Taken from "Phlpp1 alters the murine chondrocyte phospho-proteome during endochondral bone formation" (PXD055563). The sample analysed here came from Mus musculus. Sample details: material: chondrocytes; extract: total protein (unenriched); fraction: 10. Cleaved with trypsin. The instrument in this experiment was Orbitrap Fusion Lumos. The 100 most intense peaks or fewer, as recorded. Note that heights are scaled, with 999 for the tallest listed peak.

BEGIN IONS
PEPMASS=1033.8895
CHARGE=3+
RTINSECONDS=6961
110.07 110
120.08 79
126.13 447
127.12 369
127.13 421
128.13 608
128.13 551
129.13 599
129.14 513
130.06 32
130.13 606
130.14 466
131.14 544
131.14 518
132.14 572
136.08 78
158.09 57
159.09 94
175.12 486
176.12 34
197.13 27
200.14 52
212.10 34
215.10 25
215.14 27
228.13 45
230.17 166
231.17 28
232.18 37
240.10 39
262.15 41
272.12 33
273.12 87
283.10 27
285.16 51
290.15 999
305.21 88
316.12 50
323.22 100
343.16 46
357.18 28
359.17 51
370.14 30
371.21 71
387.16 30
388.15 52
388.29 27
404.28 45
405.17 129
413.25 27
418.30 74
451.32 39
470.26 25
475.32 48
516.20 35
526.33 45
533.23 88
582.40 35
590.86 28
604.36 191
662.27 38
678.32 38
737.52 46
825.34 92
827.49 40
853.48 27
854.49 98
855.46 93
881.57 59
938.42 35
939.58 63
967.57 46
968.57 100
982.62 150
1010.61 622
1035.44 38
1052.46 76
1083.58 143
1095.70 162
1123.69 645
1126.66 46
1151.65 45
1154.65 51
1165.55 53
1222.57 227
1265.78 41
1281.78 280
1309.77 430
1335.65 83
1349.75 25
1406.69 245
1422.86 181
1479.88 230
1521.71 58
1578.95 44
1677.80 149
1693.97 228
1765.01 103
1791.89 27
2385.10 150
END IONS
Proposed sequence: (tmtpro)-K(tmtpro)GSELWLGVDALGLNIYEQN(deam)DR
Confidence: 99%
Monoisotopic mass: 3098.6534 Da | Share of listed intensity explained: 83% | Measured neutral mass: 3098.647 Da | Stretches of unproven order: G2-S3
Peak identities:
175.12 → y1
290.15 → y2
405.17 → y3
533.23 → y4
662.27 → y5
825.34 → y6
938.42 → y7
1052.46 → y8
1165.55 → y9
1222.57 → y10
1335.65 → y11
1406.69 → y12
1521.71 → y13
1677.80 → y15
737.52 → b1
881.57 → b3
1010.61 → b4
1123.69 → b5
1309.77 → b6
1422.86 → b7
1479.88 → b8
1578.95 → b9
1693.97 → b10
1765.01 → b11
158.09 → y1-NH3
273.12 → y2-NH3
387.16 → y3-H2O
388.15 → y3-NH3
516.20 → y4-NH3
982.62 → a4
1095.70 → a5
1281.78 → a6
200.14 → internal LN-CO
215.10 → internal VD
228.13 → internal LN
272.12 → internal GVD
285.16 → internal GLN
343.16 → internal GVDA
357.18 → internal DALG
136.08 → imm. Y
159.09 → imm. W
305.21 → intact tag
126.13 → reporter
127.12 → reporter
127.13 → reporter
128.13 → reporter
128.13 → reporter
129.13 → reporter
129.14 → reporter
130.13 → reporter
130.14 → reporter
131.14 → reporter
131.14 → reporter
132.14 → reporter
176.12 → y1 M+1